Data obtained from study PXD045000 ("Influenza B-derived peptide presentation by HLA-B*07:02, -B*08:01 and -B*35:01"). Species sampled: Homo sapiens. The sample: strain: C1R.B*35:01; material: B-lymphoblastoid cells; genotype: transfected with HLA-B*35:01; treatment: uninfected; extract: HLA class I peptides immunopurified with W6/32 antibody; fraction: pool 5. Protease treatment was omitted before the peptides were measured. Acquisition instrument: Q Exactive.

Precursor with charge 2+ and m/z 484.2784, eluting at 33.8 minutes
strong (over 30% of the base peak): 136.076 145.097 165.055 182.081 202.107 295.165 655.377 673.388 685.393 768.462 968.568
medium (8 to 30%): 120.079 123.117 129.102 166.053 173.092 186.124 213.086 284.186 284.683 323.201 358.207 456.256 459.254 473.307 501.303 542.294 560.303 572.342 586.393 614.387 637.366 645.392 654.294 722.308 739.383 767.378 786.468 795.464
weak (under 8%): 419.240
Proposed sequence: TAGKTTILY
Est. probability: 99%
Molecular formula: C44H74N10O14; Calculated mass: 966.5386 Da; Bonds covered: 6 of 8; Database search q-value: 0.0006; Neutral mass: 966.542 Da; Stretches of unproven order: T1-A2, G3-K4
Marked peaks: 182.081 y1+ | 295.165 y2+ | 795.464 y7+ | 173.092 b2+ | 358.207 b4+ | 459.254 b5+ | 560.303 b6+ | 673.388 b7+ | 786.468 b8+ | 542.294 b6-H2O+ | 655.377 b7-H2O+ | 768.462 b8-H2O+ | 145.097 a2+ | 645.392 a7+ | 186.124 internal GK | 136.076 imm(Y)